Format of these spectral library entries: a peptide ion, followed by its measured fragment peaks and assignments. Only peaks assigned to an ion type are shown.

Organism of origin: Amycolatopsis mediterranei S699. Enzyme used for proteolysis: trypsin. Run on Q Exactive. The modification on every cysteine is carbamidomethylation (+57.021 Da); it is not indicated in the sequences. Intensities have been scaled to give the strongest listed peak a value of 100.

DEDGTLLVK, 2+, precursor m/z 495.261
72.081	15	imm. V
84.045	13	imm. E-H2O
84.081	9	imm. K-NH3
86.097	30	imm. L/I
88.040	21	a1
102.055	15	imm. E
129.102	13	y1-H2O
130.086	13	y1-NH3
147.113	27	y1
215.138	3	internal-TL
217.082	100	a2
227.065	3	b2-H2O
227.174	3	internal-LL
228.170	2	y2-H2O
245.077	35	b2
246.181	21	y2
254.150	6	internal-GTL-H2O
256.093	4	internal-DGT-H2O
272.161	5	internal-GTL
274.103	11	internal-DGT
359.265	13	y3
360.101	4	b3
385.245	6	internal-GTLL
387.187	12	internal-DGTL
472.349	9	y4
573.402	3	y5
630.418	22	y6
727.436	4	y7-H2O
745.444	40	y7
Match confidence: 99%

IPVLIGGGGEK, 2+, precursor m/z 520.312
72.081	20	imm. V
84.045	1	imm. E-H2O
84.081	5	imm. K-NH3
86.097	59	imm. L/I
102.055	3	imm. E
129.102	8	y1-H2O
130.086	3	y1-NH3
147.113	8	y1
169.133	57	internal-PV-CO
183.149	20	a2
185.165	6	internal-VL-CO
197.128	52	internal-PV
211.144	28	b2
213.159	4	internal-VL
244.093	2	internal-GGE
276.155	1	y2
310.212	42	b3
333.176	3	y3
390.198	1	y4
395.301	8	a4
423.295	12	b4
447.219	7	y5
463.769	61	y10 2+
504.241	57	y6
599.313	2	y7-H2O
617.325	55	y7
712.394	1	y8-H2O
730.409	100	y8
829.477	46	y9
926.531	22	y10
Match confidence: 99%

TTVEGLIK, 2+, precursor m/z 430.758
72.081	77	imm. V
74.061	70	a1
84.045	22	imm. E-H2O
84.082	14	imm. K-NH3
86.097	84	imm. L/I
102.055	14	imm. E
129.102	22	y1-H2O
130.086	100	y1-NH3
147.113	37	y1
173.128	31	internal-TV-CO
175.107	80	a2
185.091	27	b2-H2O
201.124	8	internal-TV
203.102	70	b2
229.118	6	internal-VE
260.197	29	y2
284.162	5	b3-H2O
286.140	21	internal-VEG
300.155	14	internal-EGL
371.228	22	y7-H2O 2+
399.224	22	internal-VEGL
413.238	8	internal-EGLI
541.330	15	y5-H2O
559.345	60	y5
658.413	80	y6
759.465	16	y7
Match confidence: 99%

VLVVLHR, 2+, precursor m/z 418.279
72.081	85	imm. V
86.097	100	imm. L/I
110.071	13	imm. H
171.149	11	internal-VV-CO
175.118	25	y1
185.164	82	a2
199.143	5	internal-VV
213.159	65	b2
262.668	2	y4 2+
295.151	2	y2-NH3
312.231	5	b3
368.745	8	y6 2+
408.235	2	y3-NH3
425.259	33	y3
524.330	59	y4
606.368	5	y5-NH3
623.397	81	y5
736.479	7	y6
Match confidence: 99%

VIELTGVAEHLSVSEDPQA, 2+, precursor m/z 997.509
185.164	21	a2
198.122	5	internal-PQ-CO
200.103	5	y2-H2O
201.086	10	y2-NH3
213.159	19	b2
218.113	10	y2
226.118	36	internal-PQ
243.134	3	internal-IE
258.145	3	internal-TGV
298.139	18	y3-NH3
315.165	100	y3
342.202	20	b3
430.189	16	y4
646.261	4	y6
1049.548	9	b10
1162.631	14	b11
1231.656	6	b12-H2O
1249.674	12	b12
1330.726	15	b13-H2O
1348.734	10	b13
1546.797	4	b15-H2O
1564.809	9	b15
1679.850	30	b16
Match confidence: 99%